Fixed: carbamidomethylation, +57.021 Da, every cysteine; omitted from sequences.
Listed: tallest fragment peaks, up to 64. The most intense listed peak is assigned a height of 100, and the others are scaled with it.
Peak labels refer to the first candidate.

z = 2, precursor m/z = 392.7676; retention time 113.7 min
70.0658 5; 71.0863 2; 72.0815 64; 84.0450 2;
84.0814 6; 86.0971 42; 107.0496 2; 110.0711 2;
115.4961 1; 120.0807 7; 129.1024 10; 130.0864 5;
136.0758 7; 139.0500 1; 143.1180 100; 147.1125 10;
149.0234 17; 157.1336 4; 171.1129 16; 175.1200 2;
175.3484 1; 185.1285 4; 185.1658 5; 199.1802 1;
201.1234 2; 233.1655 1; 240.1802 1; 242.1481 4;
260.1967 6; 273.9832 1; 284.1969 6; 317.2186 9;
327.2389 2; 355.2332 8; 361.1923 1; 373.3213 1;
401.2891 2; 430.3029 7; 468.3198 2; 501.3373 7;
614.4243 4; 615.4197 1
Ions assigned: 147.1125 y1 +K | 260.1967 y2 +L | 317.2186 y3 +G | 430.3029 y4 +L | 501.3373 y5 +A | 614.4243 y6 +L | 171.1129 b2 +AV | 284.1969 b3 +L | 355.2332 b4 +A | 468.3198 b5 +L | 129.1024 y1-18 | 130.0864 y1-17 | 143.1180 a2 | 327.2389 a4 | 157.1336 int. LA-28 | 185.1285 int. LA | 242.1481 int. ALG | 72.0815 Imm-V | 84.0814 Imm-K-17 | 86.0971 Imm-L/I
Best candidate: AVLALGLK (confidence 0.99)
Mods: none | Calculated monoisotopic mass: 783.5218 Da | Mass error: -1.5 ppm | Backbone bonds with an ion: 6 of 7 | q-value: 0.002 | Source protein: Uncharacterized aminotransferase HP_0736 (HP_0736, O25436) | Position in protein: 270-277 | Taxon: Helicobacter pylori

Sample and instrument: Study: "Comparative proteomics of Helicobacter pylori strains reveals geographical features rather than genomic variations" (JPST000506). The study profiles the whole proteomes of 7 Helicobacter pylori strains by LC-MS/MS. It searches the data against a non-redundant tryptic peptide database built from 52 sequenced H. pylori genomes, so that strains without a sequenced genome can also be analysed. Strains are clustered by proteome profile and compared with genome-based clustering, and phosphorylation sites are identified. Recorded for this sample: organism: Helicobacter pylori. Proteins were subjected to digestion with trypsin.